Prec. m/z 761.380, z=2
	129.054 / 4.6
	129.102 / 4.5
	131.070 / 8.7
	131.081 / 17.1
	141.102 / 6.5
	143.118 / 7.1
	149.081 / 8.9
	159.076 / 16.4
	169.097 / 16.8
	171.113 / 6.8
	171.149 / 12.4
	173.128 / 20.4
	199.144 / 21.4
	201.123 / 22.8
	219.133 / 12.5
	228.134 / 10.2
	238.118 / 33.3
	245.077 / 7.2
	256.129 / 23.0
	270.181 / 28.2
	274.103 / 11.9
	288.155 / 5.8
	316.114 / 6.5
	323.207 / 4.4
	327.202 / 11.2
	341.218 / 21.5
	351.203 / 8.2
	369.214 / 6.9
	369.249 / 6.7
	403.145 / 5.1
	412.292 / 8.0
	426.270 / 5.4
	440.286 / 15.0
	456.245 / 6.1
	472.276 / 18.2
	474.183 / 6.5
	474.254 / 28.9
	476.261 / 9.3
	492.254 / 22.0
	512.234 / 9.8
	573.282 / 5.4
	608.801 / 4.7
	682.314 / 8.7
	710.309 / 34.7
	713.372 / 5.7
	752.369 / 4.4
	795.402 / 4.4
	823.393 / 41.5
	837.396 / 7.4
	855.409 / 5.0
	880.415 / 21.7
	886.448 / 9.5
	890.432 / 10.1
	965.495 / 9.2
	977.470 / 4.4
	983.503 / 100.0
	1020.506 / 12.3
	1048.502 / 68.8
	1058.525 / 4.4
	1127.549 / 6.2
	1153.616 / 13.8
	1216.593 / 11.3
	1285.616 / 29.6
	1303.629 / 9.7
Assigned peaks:
219.133  y2 +LS
474.254  y5 +PAS
159.076  b2 +SA
274.103  b3 +D
403.145  b4 +E
474.183  b5 +A
710.309  b7 +VH
823.393  b8 +I
880.415  b9 +G
977.470  b10 +P
1048.502  b11 +A
573.282  b12++ +P
1216.593  b13 +A
608.801  b13++
1303.629  b14 +S
201.123  y2-H2O
288.155  y3-H2O
456.245  y5-H2O
1127.549  b12-H2O
1285.616  b14-H2O
131.081  a2
682.314  a7
795.402  a8
1020.506  a11
752.369  parent-H2O++
238.118  int(PAS-H2O)
256.129  int(PAS)
316.114  int(ADE)
369.214  int(PASL)
Rank 1: SADEAVHIGPAPASLS
Chance of being right: 99%
Molecular formula: C65H104N18O24
Bonds covered: 12 of 15
Measured neutral mass: 1520.745 Da
Cleavage: one end was not made by the enzyme
Residues whose order the peaks leave open: S1-A2, V6-H7, L15-S16

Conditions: The biological source of the sample is Marchantia polymorpha. The proteins had been digested by trypsin. Fragmentation was carried out by HCD, with Orbitrap Exploris 480 as the instrument.